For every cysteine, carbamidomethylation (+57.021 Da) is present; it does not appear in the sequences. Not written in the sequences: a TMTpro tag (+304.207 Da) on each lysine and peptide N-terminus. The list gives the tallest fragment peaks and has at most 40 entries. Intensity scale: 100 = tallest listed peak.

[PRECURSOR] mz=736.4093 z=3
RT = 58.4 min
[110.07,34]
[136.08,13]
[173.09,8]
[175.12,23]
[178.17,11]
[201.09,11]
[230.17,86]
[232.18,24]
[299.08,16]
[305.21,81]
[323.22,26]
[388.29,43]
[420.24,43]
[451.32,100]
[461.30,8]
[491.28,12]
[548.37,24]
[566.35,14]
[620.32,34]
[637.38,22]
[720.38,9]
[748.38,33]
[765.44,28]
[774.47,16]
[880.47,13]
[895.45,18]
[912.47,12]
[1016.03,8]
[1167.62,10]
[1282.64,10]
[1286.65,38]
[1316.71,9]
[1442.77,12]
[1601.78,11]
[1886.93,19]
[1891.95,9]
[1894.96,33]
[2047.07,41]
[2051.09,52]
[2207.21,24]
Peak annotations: 305.21 = intact tag; 420.24 = b1; 451.32 = y1; 491.28 = b2; 566.35 = y2; 620.32 = b3; 637.38 = y3; 720.38 = a4; 748.38 = b4; 765.44 = y4; 880.47 = y5; 895.45 = b5; 1442.77 = b7; 2207.21 = precursor
Best candidate: N[Deamidated]AEQFKDQADK 99%
Mods: deamidation on N1
Molecular formula: C78[13C]21H158N18[15N]6O31
Calculated monoisotopic mass: 2206.2051 Da
Precursor mass error: +0.4 ppm
Matched intensity: 43%
Bonds covered: 10 of 10
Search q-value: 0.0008
Protein match: Myosin-9 (Myh9, Q8VDD5)
Stretches of unproven order: none

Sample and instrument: Sample organism: Mus musculus. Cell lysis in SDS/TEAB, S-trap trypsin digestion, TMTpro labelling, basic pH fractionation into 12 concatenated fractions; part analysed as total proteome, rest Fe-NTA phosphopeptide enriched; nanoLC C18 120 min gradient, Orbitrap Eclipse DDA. The sample: material: chondrocytes; extract: total protein (unenriched); fraction: 09. Digested with trypsin.